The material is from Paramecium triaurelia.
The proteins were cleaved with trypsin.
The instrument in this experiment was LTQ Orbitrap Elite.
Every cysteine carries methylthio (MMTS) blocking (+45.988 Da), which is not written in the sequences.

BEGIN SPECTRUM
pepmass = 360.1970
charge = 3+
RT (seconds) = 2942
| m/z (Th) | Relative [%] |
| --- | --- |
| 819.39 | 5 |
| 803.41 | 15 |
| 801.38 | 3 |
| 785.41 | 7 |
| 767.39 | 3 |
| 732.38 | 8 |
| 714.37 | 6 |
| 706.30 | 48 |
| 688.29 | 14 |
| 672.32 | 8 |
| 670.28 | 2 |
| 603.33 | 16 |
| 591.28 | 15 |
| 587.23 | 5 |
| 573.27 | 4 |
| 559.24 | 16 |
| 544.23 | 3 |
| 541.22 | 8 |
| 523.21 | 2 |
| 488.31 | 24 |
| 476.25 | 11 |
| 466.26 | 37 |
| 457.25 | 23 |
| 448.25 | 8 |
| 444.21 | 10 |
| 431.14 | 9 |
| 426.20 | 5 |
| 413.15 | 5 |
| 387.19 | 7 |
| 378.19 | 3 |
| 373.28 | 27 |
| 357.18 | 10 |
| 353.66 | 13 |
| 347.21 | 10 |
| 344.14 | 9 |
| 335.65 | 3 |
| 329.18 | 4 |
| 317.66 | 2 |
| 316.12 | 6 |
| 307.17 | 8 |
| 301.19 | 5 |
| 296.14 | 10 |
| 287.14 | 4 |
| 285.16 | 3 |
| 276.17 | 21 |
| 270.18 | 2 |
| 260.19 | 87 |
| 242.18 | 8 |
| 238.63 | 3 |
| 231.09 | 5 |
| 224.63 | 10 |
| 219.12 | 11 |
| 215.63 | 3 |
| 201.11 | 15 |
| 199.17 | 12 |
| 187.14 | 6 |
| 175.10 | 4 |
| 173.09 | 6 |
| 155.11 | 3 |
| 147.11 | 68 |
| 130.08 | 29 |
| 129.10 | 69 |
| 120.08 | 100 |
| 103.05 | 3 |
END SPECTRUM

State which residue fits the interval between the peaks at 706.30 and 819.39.
The residue mass of leucine or isoleucine (L/I) is 113.08, which matches the gap of 113.09.

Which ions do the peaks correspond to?
147.11 y1 | 260.19 y2 | 373.28 y3 | 187.14 y3(2+) | 488.31 y4 | 603.33 y5 | 732.38 y6 | 803.41 y7 | 466.26 y8(2+) | 276.17 b2 | 347.21 b3 | 476.25 b4 | 238.63 b4(2+) | 591.28 b5 | 296.14 b5(2+) | 706.30 b6 | 353.66 b6(2+) | 819.39 b7 | 129.10 y1-18 | 242.18 y2-18 | 714.37 y6-18 | 785.41 y7-18 | 457.25 y8-18(2+) | 573.27 b5-18 | 287.14 b5-18(2+) | 688.29 b6-18 | 801.38 b7-18 | 329.18 internal KAE | 344.14 internal DDI | 431.14 internal AEDD | 444.21 internal KAED | 120.08 imm. F

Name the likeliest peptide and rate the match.
FKAEDDIIK (near certain)

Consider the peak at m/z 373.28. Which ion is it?
Peak at m/z 373.28, assigned y3: the last 3 residues (IIK), charge 1+.